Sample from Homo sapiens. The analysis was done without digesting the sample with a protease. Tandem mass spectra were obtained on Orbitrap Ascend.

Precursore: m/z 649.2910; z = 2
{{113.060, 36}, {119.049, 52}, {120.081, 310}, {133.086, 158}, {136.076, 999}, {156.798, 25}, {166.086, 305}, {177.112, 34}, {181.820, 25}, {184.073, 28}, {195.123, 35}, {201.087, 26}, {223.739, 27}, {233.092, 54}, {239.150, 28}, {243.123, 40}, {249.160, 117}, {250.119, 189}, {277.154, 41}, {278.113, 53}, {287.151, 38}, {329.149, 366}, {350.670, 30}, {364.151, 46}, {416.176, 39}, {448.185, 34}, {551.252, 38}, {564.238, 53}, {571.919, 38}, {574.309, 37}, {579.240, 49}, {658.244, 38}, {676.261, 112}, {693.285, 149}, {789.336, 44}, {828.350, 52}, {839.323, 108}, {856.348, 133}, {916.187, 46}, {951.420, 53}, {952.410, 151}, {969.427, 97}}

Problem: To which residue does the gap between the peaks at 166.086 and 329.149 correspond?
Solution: That is a gap of 163.063, so it matches tyrosine (Y) (residue mass 163.063).

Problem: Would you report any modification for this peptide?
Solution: No, none.

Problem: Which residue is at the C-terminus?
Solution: Residue: phenylalanine (F).

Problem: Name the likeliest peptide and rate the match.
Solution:
1. NYSGAAEYLYF 99%

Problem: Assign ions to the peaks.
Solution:
y1 +F	166.086
y2 +Y	329.149
b2 +NY	278.113
b6	564.238
b7 +E	693.285
b8 +Y	856.348
b9 +L	969.427
b7-NH3	676.261
b8-NH3	839.323
b9-H2O	951.420
b9-NH3	952.410
a2	250.119
a8	828.350
internal AE	201.087
internal YL-CO	249.160
internal YL	277.154
internal AEY	364.151
F immonium	120.081
Y immonium	136.076

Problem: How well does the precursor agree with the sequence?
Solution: The calculated m/z comes out at 649.2904, for an error of +0.9 ppm.

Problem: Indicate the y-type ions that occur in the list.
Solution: y1 and y2.

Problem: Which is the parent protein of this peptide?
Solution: Eukaryotic translation initiation factor 3 subunit E (EIF3E, P60228), residues 143 to 153.